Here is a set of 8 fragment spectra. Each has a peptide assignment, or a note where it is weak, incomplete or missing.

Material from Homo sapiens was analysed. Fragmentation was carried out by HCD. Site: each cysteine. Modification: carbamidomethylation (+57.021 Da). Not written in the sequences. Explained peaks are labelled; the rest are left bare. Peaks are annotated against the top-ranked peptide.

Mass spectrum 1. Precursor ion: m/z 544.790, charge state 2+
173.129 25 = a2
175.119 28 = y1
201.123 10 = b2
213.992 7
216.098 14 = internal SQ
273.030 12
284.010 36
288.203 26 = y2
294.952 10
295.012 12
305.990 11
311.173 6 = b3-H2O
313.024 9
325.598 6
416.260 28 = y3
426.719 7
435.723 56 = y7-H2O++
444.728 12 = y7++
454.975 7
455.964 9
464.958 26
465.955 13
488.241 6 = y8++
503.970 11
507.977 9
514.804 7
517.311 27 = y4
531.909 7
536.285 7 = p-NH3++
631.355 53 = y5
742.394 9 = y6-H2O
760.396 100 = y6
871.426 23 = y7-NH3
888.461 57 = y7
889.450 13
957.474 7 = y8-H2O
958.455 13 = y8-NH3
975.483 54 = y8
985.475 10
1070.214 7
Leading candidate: LSQENTQIR [high]
Elemental formula: C44H77N15O17; Observed mass: 1087.565 Da

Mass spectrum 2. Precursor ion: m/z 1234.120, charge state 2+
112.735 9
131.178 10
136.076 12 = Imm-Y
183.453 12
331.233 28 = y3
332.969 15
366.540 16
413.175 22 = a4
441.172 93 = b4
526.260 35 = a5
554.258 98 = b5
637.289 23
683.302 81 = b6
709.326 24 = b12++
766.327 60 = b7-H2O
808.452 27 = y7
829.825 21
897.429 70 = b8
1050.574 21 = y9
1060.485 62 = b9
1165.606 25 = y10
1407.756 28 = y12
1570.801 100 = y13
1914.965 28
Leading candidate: TSDHIETLYELDIEYSQVLAK [fairly high]
Elemental formula: C110H171N25O39; Observed mass: 2466.225 Da

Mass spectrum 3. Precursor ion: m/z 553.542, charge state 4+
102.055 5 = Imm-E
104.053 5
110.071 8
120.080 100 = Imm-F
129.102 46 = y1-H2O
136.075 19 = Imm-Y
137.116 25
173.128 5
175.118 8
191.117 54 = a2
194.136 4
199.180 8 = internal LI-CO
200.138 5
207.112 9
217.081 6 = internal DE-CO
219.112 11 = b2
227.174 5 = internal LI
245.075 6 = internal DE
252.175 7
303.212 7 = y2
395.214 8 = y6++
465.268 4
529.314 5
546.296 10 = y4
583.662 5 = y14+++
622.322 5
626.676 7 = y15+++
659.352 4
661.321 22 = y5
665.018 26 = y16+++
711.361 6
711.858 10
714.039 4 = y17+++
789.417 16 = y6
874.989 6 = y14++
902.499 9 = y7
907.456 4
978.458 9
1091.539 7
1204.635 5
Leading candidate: AFDEYGRPFLIIKDQDRK [high]
Elemental formula: C101H155N27O29; Observed mass: 2210.139 Da

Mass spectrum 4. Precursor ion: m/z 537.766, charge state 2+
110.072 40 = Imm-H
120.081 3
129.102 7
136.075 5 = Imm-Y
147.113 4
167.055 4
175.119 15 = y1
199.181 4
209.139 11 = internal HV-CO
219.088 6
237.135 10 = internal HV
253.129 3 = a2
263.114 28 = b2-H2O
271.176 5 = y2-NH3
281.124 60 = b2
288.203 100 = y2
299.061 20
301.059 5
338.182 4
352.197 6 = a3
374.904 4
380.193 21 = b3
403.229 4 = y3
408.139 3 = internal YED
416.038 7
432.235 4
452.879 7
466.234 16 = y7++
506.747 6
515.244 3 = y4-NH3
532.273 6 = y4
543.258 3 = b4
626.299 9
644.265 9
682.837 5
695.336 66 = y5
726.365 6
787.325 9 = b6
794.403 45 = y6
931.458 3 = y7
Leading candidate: (+42.01)-THVYEDLR [high]
Elemental formula: C47H71N13O16; Observed mass: 1073.517 Da

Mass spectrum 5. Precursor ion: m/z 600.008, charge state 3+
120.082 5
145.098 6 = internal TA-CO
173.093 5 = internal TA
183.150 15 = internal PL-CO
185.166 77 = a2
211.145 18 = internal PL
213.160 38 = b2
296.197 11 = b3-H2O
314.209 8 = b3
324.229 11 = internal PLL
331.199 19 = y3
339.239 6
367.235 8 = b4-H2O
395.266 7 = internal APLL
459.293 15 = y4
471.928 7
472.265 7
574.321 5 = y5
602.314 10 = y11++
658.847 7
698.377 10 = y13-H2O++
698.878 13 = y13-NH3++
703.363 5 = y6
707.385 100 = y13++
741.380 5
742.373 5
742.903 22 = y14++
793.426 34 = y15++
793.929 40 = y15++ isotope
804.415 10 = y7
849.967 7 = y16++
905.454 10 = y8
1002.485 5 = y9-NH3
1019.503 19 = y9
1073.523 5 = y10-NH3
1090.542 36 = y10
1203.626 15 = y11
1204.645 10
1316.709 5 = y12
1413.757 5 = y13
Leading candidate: VLTAPLLANTTEDKPSK [high]
Elemental formula: C79H136N20O27; Observed mass: 1797.002 Da

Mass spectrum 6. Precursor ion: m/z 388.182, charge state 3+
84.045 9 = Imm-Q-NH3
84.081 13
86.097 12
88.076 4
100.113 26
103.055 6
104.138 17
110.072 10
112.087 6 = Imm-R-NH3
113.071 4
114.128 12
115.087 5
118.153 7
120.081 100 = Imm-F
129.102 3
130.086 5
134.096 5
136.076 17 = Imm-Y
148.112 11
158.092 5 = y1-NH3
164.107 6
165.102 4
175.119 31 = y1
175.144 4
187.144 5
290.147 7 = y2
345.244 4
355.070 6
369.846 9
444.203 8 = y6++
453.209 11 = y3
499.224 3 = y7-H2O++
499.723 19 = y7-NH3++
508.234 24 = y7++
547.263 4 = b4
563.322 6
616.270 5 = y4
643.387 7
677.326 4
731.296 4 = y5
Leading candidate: FQRDYYDR [high]
Elemental formula: C52H71N15O16; Observed mass: 1161.524 Da

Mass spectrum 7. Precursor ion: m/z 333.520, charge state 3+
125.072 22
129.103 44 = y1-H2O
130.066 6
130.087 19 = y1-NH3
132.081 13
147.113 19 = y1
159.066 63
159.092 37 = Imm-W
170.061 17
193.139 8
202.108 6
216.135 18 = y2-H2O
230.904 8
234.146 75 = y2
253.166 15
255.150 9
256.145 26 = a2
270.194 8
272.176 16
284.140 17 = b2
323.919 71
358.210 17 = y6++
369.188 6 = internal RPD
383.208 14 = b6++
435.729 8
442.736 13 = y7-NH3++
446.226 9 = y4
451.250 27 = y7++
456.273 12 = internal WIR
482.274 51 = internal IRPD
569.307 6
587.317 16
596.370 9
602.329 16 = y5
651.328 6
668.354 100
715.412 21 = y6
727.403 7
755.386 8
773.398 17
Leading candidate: PWIRPDSK [low] or PWLRPDSK [low]
Observed mass: 997.538 Da

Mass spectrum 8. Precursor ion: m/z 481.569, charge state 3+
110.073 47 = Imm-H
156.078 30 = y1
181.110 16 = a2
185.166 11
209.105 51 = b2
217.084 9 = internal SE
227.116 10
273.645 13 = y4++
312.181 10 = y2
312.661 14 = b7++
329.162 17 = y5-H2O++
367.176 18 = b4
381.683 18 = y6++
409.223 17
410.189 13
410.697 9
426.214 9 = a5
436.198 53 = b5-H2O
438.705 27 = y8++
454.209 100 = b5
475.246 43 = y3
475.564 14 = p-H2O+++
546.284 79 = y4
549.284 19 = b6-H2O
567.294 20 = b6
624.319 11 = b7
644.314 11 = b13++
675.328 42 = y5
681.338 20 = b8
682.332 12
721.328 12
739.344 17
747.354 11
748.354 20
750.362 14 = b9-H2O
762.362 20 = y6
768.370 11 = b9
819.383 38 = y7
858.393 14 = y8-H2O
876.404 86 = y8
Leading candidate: HASASIGGSEAYRH [high]
Elemental formula: C60H91N21O21; Observed mass: 1441.685 Da